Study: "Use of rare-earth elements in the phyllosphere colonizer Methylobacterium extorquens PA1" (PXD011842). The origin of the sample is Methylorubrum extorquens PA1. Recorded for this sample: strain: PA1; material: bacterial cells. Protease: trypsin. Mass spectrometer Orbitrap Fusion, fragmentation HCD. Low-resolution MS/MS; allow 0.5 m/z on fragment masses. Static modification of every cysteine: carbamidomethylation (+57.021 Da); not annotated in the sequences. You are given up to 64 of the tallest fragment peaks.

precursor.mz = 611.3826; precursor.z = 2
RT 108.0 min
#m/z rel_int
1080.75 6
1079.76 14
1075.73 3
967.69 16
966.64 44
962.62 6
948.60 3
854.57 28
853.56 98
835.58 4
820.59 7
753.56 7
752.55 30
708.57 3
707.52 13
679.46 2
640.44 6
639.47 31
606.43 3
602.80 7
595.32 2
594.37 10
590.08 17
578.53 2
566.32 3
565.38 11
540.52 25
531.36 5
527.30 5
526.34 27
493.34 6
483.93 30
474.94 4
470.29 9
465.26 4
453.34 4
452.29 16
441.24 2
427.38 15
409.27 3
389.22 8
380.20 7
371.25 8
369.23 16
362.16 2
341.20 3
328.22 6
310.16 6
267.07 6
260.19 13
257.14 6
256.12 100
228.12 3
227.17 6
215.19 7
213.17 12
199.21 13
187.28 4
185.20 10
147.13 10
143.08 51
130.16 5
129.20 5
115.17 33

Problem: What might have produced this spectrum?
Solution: [Carbamyl]-VLITLLHELK
Estimated probability: 0.85
Runners-up: something unlisted (confidence 0.15)

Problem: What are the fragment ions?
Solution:
y1+ 147.13
y2+ 260.19
y3+ 389.22
y4+ 526.34
y5+ 639.47
y6+ 752.55
y7+ 853.56
y7++ 427.38
y8+ 966.64
y8++ 483.93
y9+ 1079.76
y9++ 540.52
b1+ 143.08
b2+ 256.12
b3+ 369.23
b4+ 470.29
b8+ 962.62
b9+ 1075.73
y1-H2O+ 129.20
y1-NH3+ 130.16
y3-H2O+ 371.25
y7-H2O+ 835.58
y8-H2O+ 948.60
b4-H2O+ 452.29
b5-H2O+ 565.38
a1+ 115.17
a3+ 341.20
y4+ iso1 527.30
b5-H2O+ iso1 566.32
y5+ iso1 640.44
y6+ iso1 753.56
y7+ iso1 854.57
y8+ iso1 967.69
y9+ iso1 1080.75

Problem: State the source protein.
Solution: Beta-ketothiolase (KEC54_19050, A0AAX3WAP5), residues 359 to 368; it is shared, with other genes numbering 1.

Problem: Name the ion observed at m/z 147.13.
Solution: m/z 147.13 is assigned as y1+, that is, the last residue (K), charge 1+.

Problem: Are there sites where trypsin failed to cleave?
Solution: No missed cleavages.

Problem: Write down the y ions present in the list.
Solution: y1, y2, y3, y4, y5, y6, y7, y8 and y9.